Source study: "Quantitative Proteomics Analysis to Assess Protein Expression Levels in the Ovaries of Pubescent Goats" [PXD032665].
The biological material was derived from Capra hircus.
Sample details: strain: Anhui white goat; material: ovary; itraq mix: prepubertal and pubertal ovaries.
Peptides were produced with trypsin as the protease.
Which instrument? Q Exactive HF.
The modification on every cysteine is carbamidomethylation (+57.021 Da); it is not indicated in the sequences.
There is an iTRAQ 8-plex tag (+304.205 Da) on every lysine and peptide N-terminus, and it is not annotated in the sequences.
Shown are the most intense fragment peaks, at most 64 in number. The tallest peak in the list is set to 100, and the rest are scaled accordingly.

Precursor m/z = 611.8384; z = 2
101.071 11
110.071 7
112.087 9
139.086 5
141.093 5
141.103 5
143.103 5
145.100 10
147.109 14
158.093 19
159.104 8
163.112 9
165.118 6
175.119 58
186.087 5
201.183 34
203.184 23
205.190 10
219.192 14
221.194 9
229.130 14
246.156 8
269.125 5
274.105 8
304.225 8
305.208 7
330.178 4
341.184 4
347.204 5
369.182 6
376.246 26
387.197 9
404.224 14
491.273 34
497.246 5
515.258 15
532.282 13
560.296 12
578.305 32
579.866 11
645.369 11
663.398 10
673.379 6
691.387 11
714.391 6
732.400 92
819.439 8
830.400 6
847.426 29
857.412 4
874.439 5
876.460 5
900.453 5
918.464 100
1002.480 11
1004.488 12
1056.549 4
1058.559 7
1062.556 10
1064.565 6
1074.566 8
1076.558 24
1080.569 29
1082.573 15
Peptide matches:
1. ADSIQGTAR (0.99)
Formula: C43[13C]7H87N16[15N]O18; Calculated mass: 1221.6620 Da; Error: +0.2 ppm; Backbone bonds with an ion: 8 of 8; Order taken from the database: none
Explained peaks: 175.119 [y1]; 246.156 [y2]; 347.204 [y3]; 404.224 [y4]; 532.282 [y5]; 645.369 [y6]; 732.400 [y7]; 847.426 [y8]; 376.246 [b1]; 491.273 [b2]; 578.305 [b3]; 691.387 [b4]; 819.439 [b5]; 876.460 [b6]; 158.093 [y1-NH3]; 229.130 [y2-NH3]; 330.178 [y3-NH3]; 387.197 [y4-NH3]; 515.258 [y5-NH3]; 714.391 [y7-H2O]; 830.400 [y8-NH3]; 560.296 [b3-H2O]; 673.379 [b4-H2O]; 663.398 [a4]; 186.087 [internal QG]; 101.071 [imm Q]; 112.087 [imm R-NH3]